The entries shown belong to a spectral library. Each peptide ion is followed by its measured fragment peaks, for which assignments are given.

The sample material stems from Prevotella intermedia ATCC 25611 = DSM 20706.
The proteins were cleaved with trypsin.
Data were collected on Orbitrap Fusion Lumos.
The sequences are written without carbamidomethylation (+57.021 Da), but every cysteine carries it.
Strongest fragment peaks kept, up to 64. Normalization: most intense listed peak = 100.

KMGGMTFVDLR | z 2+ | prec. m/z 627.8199
101.071 2
101.107 4 a1
102.298 1
104.052 2 imm M
104.259 1
104.698 1
106.176 1
106.348 2
110.071 9
120.080 4 imm F
127.044 2
129.102 71
133.656 2
136.075 8
137.023 2
141.065 2
147.113 4
158.093 2 y1-NH3
167.117 6
173.128 3
175.118 16 y1
178.247 3
184.144 5
185.367 3
186.130 2
197.129 2
197.140 3
209.103 3
215.121 7
215.428 3
225.105 6
226.290 2
241.080 3
242.132 3 b2-H2O
243.116 3 b2-NH3
260.142 7 b2
261.769 3
271.176 3 y2-NH3
284.857 2
288.203 100 y2
301.463 3
353.063 3
377.081 2
429.227 5
454.602 3
476.195 3
485.284 3
505.225 9 b5
506.740 3
619.310 9 prec-NH3++
649.367 7 y5
750.414 14 y6
777.737 3
836.399 4
836.902 5
852.410 3 b8
863.416 3
871.917 4
881.455 5 y7
938.479 8 y8
967.437 35 b9
995.497 83 y9
1034.595 3
1126.536 62 y10
Posterior probability: 0.99